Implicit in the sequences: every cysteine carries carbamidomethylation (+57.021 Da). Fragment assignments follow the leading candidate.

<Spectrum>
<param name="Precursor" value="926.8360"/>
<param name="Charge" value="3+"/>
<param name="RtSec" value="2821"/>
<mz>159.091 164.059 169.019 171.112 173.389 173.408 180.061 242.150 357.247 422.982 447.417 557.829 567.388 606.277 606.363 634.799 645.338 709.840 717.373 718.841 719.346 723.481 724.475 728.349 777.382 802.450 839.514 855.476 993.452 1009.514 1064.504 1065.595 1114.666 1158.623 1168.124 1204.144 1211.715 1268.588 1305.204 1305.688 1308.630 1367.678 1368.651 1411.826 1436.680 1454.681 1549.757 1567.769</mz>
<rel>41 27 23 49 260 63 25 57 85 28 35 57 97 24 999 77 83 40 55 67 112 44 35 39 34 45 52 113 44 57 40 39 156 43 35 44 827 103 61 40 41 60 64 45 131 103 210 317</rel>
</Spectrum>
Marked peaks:
  357.25 y3 +PIK
  567.39 y5 +PL
  723.48 y7 +GV
  1114.67 y10 +PFF
  557.83 y10^2+
  1211.72 y11 +P
  606.36 y11^2+
  1411.83 y13 +SL
  1168.12 y22^2+
  171.11 b2 +AV
  242.15 b3 +A
  1009.51 b10
  1268.59 b13 +SGD
  634.80 b13^2+
  1367.68 b14 +V
  1454.68 b15 +S
  1567.77 b16 +L
  1436.68 b15-18
  718.84 b15-18^2+
  1549.76 b16-18
  645.34 int. PPFFGV
  719.35 b15-18^2+ M+1
Best candidate: AVAMASELVHSGDVSLPPFFGVPLPIK
Conf.: probable, 90%
Modifications: none; Chemical formula: C130H204N30O35S; Calculated mass: 2777.4826 Da; Explained intensity: 74%; Bond coverage: 12 of 26; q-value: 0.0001; Source protein: 6-aminohexanoate-cyclic-dimer hydrolase (nylA2, A0A0D8FW29); Position in protein: 143-169; Residues whose order the peaks leave open: A1-V2, M4-A5, S6-H10, S11-D13, P18-F20, G21-V22, P23-L24, P25-K27

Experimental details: organism=Ferrimicrobium acidiphilum DSM 19497. Experimental condition: run type: fraction series; strain: DSM 19497; material: cells; fraction: basic reverse phase fraction 05. Protease used: trypsin. MS instrument: Orbitrap Fusion | fragmentation: HCD.